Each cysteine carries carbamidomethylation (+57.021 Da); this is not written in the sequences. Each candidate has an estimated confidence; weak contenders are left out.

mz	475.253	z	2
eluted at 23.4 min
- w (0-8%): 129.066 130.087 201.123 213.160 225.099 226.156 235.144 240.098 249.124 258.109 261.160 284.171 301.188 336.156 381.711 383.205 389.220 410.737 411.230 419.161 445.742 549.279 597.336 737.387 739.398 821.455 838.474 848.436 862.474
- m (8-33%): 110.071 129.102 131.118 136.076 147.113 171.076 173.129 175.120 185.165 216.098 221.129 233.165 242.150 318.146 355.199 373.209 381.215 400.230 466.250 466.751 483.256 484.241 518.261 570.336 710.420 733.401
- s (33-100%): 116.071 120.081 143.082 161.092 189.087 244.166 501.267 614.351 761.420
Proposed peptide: STFIQEPK
ID confidence: 0.99
Other contenders: -
Modifications: none
Elemental formula: C43H68N10O14
Calculated mass: 948.4916 Da
Share of listed intensity explained: 67%
From protein: Titin (Ttn, A2ASS6)
Location: 1196-1203
Fragment annotation:
mz,ion
761.42,y6
120.08,immonium F
614.35,y5
244.17,y2
161.09,a2
501.27,y4
189.09,b2
233.17,int FI-CO
318.15,b3-H2O
129.10,y1-H2O
484.24,y4-NH3
147.11,y1
171.08,b2-H2O
355.20,y3-H2O
221.13,int TF-CO
242.15,int IQ
373.21,y3
483.26,y4-H2O
381.22,y6++
518.26,int FIQE
466.75,prec-H2O++ M+1
466.25,prec-H2O++
130.09,y1-NH3
389.22,int FIQ
258.11,int QE
226.16,y2-H2O
261.16,int FI
336.16,b3
249.12,int TF
862.47,y7
240.10,int QE-H2O

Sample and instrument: In terms of species, the sample is from Mus musculus. The study asks how loss of TNFα in muscle affects myoblast differentiation and which proteins in the TNFα pathway change. Primary myoblasts from floxed control and TNFα conditional knockout mice were differentiated for 2 days, and their nuclear and cytoplasmic proteins were profiled separately. The protease here was trypsin. Which instrument and fragmentation? Orbitrap Exploris 480 and HCD.